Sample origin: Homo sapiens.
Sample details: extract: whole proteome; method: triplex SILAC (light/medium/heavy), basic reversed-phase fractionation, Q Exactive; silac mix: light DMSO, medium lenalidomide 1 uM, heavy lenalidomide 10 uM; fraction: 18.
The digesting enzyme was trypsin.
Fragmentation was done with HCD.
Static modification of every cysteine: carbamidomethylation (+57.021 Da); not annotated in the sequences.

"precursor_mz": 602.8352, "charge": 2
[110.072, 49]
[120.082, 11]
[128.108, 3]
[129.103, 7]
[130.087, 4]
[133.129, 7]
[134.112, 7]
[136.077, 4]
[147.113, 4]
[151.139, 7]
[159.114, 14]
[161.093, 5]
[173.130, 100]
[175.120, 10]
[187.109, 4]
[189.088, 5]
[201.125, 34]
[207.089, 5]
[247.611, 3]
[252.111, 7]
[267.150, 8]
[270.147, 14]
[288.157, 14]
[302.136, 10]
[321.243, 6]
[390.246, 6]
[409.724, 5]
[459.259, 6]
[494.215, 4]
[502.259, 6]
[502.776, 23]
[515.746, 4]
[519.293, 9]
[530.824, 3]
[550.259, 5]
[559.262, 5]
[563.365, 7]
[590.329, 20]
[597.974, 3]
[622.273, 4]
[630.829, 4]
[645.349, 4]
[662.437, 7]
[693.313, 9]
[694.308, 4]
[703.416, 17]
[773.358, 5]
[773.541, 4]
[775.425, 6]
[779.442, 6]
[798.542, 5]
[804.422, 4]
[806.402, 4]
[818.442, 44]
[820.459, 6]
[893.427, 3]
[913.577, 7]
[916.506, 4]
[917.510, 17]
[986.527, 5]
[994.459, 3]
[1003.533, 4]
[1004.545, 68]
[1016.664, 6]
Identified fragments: [(175.12, "y1"), (390.25, "y3"), (519.29, "y4"), (590.33, "y5"), (703.42, "y6"), (818.44, "y7"), (409.72, "y7++"), (917.51, "y8"), (459.26, "y8++"), (1004.55, "y9"), (502.78, "y9++"), (201.13, "b2"), (288.16, "b3"), (502.26, "b5"), (986.53, "y9-H2O"), (270.15, "b3-H2O"), (173.13, "a2"), (159.11, "internal SV-CO"), (187.11, "internal SV"), (302.14, "internal SVD")]
Suggested sequence: SISVDLAESKR, probability 99%
Elemental formula: C50H89N15O19
Calculated mass: 1203.6459 Da
Protein: Kinetochore-associated protein DSN1 homolog (DSN1, Q9H410)
Location: 123-133
Species: Homo sapiens
Neutral mass: 1203.656 Da
Order not shown by the fragments: S1-I2, S9-K10